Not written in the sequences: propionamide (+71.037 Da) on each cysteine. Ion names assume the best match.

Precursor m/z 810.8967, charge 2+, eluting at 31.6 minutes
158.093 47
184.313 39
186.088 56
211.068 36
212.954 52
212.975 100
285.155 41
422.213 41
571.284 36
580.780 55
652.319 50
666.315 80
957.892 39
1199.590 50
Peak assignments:
571.284: y6
1199.590: y11
186.088: b2
285.155: b3
422.213: b4
666.315: b12^2
158.093: a2
Best candidate: NAVHTYVQHGSHLSA [probable]
Mods: none; Chemical formula: C70H105N23O22; Precursor error: -1.0 ppm; Cleavages seen: 5 of 14; Species: Bos taurus; Neutral mass: 1619.779 Da; Order not fixed by the main ion series: N1-A2, T5-H9, G10-H12, L13-A15

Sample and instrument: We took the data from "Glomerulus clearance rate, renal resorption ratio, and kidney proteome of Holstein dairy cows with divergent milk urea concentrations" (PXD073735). This one is from Bos taurus. The sample: strain: German Holstein; material: kidney cortex and medulla; medium: total mixed ration, 15% crude protein. Cleaved with trypsin. The mass spectrometer was Q Exactive HF.